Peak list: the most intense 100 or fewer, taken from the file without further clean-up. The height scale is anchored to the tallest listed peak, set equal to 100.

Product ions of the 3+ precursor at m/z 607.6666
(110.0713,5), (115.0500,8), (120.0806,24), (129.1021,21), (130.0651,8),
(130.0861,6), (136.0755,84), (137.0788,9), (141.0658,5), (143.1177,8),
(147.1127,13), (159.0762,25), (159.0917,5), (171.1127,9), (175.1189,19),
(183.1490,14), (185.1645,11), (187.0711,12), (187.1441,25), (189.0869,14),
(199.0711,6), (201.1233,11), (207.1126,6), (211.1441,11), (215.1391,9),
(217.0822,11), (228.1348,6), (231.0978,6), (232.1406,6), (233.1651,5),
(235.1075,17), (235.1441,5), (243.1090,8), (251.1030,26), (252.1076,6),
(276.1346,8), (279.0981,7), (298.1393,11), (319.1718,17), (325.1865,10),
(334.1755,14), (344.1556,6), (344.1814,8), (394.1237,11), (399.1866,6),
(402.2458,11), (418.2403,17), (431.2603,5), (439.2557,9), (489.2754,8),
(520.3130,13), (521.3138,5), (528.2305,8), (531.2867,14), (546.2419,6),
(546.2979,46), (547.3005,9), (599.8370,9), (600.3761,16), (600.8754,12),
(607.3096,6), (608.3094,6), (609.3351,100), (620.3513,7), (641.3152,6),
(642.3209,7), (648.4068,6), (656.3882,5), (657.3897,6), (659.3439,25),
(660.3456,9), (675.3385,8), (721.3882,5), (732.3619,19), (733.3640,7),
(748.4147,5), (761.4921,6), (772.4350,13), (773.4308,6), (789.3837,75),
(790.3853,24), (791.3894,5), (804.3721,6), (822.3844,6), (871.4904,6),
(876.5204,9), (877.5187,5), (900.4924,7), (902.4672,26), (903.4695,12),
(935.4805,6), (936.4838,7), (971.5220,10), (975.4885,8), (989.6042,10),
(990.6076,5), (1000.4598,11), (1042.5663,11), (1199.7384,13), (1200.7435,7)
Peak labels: 147.1127 (y1), 520.3130 (y4), 648.4068 (y5), 761.4921 (y6), 876.5204 (y7), 989.6042 (y8), 1199.7384 (y10), 600.3761 (y10^2), 187.0711 (b2), 129.1021 (y1-H2O), 130.0861 (y1-NH3), 159.0762 (a2), 136.0755 (Imm-Y), 137.0788 (Imm-Y 13C), 521.3138 (y4 13C), 600.8754 (y10^2 13C), 877.5187 (y7 13C), 990.6076 (y8 13C), 1200.7435 (y10 13C)
Leading candidate: DAYNGTPLLDIKPYIK
Confidence in the match: high
Precursor mass error: +3.3 ppm
Intensity explained: 22%
Bond coverage: 8 of 15
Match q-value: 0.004
Measured neutral mass: 1819.978 Da
Cleavage: one end was not made by the enzyme
Order not shown by the fragments: D1-A2, Y3-T6, P7-L8, P13-I15

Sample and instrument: Enzyme used for proteolysis: trypsin. Data were collected with HCD fragmentation on Orbitrap Exploris 480.